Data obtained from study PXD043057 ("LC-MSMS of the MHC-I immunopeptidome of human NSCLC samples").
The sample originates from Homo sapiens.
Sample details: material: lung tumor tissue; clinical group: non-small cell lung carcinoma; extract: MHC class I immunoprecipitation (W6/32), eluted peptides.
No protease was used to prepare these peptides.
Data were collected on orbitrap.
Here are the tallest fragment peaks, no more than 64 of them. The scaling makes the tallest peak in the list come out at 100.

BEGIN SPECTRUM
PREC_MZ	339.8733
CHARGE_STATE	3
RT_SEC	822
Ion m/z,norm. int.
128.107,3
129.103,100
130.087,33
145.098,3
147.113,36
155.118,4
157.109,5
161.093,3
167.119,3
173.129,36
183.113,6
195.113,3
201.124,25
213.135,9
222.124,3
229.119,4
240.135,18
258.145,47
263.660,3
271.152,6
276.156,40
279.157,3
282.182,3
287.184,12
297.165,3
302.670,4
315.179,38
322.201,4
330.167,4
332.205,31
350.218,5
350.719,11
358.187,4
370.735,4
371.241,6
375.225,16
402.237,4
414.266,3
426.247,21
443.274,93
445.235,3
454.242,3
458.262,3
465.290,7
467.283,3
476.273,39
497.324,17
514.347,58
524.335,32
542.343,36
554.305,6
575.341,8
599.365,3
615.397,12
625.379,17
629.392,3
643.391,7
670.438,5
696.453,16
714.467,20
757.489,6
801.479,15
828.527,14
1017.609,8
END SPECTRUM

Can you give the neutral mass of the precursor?
1016.598 Da, the result of (m/z minus 1.00728) times 3.

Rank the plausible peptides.
RTGKVTVEK (0.99)

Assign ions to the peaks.
129.103: y1-H2O
130.087: y1-NH3
147.113: y1
173.129: internal VT-CO
183.113: internal VT-H2O
201.124: internal VT
213.135: b4-H2O++
229.119: internal VE
258.145: y2-H2O
276.156: y2
287.184: a3
297.165: b3-H2O
315.179: b3
322.201: b6++
330.167: internal TVE
375.225: y3
426.247: b4-NH3
443.274: b4
458.262: y4-H2O
476.273: y4
514.347: a5
524.335: b5-H2O
542.343: b5
575.341: y5
615.397: a6
625.379: b6-H2O
643.391: b6
1017.609: parent

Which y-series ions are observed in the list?
y1, y2, y3, y4 and y5.